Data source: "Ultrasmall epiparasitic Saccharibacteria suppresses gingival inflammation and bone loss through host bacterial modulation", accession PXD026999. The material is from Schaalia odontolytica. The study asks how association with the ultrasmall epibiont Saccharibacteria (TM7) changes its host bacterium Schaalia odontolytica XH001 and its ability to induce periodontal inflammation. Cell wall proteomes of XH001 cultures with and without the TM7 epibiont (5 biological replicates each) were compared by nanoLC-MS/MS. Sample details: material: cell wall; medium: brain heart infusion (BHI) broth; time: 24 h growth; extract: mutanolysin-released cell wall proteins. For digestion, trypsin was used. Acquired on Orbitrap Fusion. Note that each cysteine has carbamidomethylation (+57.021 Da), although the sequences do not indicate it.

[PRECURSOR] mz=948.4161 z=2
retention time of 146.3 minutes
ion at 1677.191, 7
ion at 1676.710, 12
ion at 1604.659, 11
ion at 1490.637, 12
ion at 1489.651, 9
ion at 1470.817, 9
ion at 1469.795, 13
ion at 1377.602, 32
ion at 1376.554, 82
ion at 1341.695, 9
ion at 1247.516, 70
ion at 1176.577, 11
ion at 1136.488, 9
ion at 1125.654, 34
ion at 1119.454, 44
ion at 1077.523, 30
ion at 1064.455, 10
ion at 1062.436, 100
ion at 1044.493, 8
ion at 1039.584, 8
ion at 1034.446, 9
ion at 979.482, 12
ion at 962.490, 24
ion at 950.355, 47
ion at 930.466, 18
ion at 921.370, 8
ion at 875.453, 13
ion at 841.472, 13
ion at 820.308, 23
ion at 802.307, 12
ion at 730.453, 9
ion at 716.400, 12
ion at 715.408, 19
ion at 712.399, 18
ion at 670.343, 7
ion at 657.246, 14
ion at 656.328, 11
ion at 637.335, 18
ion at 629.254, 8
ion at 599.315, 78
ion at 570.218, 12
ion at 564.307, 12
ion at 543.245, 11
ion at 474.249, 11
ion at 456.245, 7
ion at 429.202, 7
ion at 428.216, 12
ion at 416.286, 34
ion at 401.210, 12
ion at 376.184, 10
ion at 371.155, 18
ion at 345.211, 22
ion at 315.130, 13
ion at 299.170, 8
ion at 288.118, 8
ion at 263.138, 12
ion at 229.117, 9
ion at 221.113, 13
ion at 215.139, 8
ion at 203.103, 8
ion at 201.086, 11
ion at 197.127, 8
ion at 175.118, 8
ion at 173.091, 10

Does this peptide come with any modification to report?
No modification to report.

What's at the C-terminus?
The residue is threonine (T).

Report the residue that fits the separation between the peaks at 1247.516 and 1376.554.
Gap of 129.038 observed, consistent with residue mass 129.043 for glutamate (E).

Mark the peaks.
203.10 is y2-H2O, 221.11 is y2, 288.12 is DAT internal, 299.17 is LGQ internal, 315.13 is GQE internal, 428.22 is ELGQ internal, 570.22 is b5, 629.25 is a6, 657.25 is b6, 802.31 is b7-H2O, 820.31 is b7, 1034.45 is a9, 1062.44 is b9, 1119.45 is b10, 1247.52 is b11, 1376.55 is b12, 1489.65 is b13, 1604.66 is b14

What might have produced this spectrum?
* TSEHDSYELGQELDATT, probability 0.99

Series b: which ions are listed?
b5, b6, b7, b9, b10, b11, b12, b13 and b14.